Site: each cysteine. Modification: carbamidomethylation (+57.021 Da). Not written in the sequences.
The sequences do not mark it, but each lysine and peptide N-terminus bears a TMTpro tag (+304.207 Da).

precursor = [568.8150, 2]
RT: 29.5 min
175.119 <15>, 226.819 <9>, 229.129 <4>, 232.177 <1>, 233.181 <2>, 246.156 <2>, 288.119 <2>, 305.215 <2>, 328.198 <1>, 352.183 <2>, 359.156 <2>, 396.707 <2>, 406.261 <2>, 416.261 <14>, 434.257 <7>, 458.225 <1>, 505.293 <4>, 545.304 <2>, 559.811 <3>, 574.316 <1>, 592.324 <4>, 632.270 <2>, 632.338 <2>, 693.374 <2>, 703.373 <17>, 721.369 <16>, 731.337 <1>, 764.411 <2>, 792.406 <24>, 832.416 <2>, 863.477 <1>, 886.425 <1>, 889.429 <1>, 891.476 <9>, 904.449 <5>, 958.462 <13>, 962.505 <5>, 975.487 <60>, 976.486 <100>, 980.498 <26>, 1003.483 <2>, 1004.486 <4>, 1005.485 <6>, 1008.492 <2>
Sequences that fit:
1) EASEAVAR - firm, 99%
Modifications: only the fixed ones | Theoretical neutral mass: 1135.6158 Da | Share of listed intensity explained: 37% | Bond coverage: 7 of 7 | Order not shown by the fragments: none
Peak labels:
ion	m/z
b(5)	792.406
y(7)	703.373
b(4)	721.369
y(1)	175.119
y(4)	416.261
b(6)	891.476
b(1)	434.257
b(7)	962.505
y(2)-NH3	229.129
b(2)	505.293
b(3)	592.324
precursor-H2O²⁺	559.811
y(2)	246.156
a(4)	693.374
y(6)	632.338
internal-ASE	288.119
internal-ASEA	359.156
y(5)	545.304
a(1)	406.261
a(5)	764.411
tag ion	305.215
y(3)-NH3	328.198
b(3)-H2O	574.316
a(6)	863.477

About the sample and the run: enzyme=trypsin. Which instrument? Orbitrap Fusion Lumos.